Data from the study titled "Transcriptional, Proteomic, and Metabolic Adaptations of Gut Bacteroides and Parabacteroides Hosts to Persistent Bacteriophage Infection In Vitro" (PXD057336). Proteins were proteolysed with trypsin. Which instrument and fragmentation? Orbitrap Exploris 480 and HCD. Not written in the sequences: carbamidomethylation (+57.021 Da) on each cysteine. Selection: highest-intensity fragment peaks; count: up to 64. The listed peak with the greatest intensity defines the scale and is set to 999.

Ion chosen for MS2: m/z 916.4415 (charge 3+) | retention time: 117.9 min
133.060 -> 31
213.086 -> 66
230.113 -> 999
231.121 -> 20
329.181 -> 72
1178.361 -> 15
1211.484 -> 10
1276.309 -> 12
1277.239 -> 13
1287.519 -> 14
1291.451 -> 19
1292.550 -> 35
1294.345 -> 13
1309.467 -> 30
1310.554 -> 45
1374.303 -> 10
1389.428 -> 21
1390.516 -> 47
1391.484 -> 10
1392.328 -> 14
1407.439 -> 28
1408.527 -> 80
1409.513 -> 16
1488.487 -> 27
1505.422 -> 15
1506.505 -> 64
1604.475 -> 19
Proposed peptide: NM[+15.9949]VTGAAQM[+15.9949]DGAIIVVAATDGPMPQTR, 0.40; or NM[+15.9949]VTGAAQMDGAIIVVAATDGPM[+15.9949]PQTR, 0.10; or NMVTGAAQM[+15.9949]DGAIIVVAATDGPM[+15.9949]PQTR, 0.10; or none of these, 0.40
Measured neutral mass: 2746.303 Da
Fragment annotation, assuming the first:
133.060 -> 31 = n/a
213.086 -> 66 = n/a
230.113 -> 999 = n/a
231.121 -> 20 = n/a
329.181 -> 72 = n/a
1178.361 -> 15 = n/a
1211.484 -> 10 = n/a
1276.309 -> 12 = n/a
1277.239 -> 13 = n/a
1287.519 -> 14 = n/a
1291.451 -> 19 = n/a
1292.550 -> 35 = b13
1294.345 -> 13 = n/a
1309.467 -> 30 = n/a
1310.554 -> 45 = n/a
1374.303 -> 10 = n/a
1389.428 -> 21 = n/a
1390.516 -> 47 = n/a
1391.484 -> 10 = n/a
1392.328 -> 14 = n/a
1407.439 -> 28 = n/a
1408.527 -> 80 = n/a
1409.513 -> 16 = n/a
1488.487 -> 27 = n/a
1505.422 -> 15 = n/a
1506.505 -> 64 = n/a
1604.475 -> 19 = n/a